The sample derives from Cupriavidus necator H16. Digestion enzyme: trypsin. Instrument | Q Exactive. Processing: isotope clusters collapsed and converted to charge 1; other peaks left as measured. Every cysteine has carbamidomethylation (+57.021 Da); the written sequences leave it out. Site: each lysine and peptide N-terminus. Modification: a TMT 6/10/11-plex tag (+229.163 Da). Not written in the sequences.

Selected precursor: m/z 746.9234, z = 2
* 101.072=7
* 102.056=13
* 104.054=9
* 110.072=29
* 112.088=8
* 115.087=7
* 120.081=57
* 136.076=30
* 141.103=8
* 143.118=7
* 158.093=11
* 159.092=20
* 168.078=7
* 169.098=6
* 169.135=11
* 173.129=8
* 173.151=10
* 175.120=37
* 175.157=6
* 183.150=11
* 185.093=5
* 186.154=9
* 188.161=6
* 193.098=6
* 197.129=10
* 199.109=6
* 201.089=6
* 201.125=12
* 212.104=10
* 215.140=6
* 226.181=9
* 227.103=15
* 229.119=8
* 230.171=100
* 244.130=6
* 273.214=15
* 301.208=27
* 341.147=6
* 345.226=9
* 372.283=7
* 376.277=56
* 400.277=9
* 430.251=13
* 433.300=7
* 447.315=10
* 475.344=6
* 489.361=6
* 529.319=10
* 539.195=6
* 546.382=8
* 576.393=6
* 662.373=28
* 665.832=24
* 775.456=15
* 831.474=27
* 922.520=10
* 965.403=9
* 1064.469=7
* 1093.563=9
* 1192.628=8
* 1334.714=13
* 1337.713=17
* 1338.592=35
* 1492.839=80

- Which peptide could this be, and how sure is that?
    AVFDIFPEVAR: 99%

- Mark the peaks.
  imm E 102.056, imm R-NH3 112.088, imm F 120.081, y1-NH3 158.093, y1 175.120, intact tag 230.171, a1 273.214, b1 301.208, y3 345.226, a2 372.283, b2 400.277, b4 662.373, b5 775.456, y7 831.474, b6 922.520, y9 1093.563, y10 1192.628, precursor 1492.839

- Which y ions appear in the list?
  y1, y3, y7, y9 and y10.

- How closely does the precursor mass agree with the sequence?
  The mass error is +2.3 ppm, as the calculated m/z is 746.9217.

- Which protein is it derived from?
  DGQHR domain-containing protein (H16_A3233, Q0K6R3), residues 279 to 289.